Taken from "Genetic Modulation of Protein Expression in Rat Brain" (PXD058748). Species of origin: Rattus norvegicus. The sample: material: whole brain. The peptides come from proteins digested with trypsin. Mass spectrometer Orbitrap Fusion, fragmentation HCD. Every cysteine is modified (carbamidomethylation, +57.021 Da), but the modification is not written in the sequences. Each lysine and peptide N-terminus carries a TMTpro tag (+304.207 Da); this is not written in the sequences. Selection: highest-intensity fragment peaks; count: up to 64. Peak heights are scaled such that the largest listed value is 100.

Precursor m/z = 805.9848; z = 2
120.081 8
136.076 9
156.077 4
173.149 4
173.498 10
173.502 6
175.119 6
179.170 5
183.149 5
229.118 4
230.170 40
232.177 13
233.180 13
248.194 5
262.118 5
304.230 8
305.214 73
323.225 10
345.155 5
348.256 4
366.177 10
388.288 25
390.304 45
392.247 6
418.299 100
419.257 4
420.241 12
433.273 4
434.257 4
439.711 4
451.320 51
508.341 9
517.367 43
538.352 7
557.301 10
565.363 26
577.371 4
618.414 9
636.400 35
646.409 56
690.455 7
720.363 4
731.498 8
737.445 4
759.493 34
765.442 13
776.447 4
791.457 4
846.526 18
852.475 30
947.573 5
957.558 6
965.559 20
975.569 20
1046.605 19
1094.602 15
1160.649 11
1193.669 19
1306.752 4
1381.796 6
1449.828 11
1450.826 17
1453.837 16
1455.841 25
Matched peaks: 229.118 is VE internal, 305.214 is tag ion, 390.304 is a1, 418.299 is b1, 451.320 is y1, 517.367 is b2, 565.363 is y2, 618.414 is a3, 636.400 is y3, 646.409 is b3, 731.498 is a4, 759.493 is b4, 765.442 is y4, 846.526 is b5, 852.475 is y5, 947.573 is a6, 957.558 is b6-H2O, 965.559 is y6, 975.569 is b6, 1046.605 is b7, 1094.602 is y7, 1160.649 is b8, 1193.669 is y8
Best candidate: IVELSEANK (0.99)
Mods: only the fixed ones
Theoretical neutral mass: 1609.9536 Da
Precursor error: +0.9 ppm
Intensity explained: 65%
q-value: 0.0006
Organism: Rattus norvegicus
Precursor neutral mass: 1609.955 Da
Residues whose order the peaks leave open: none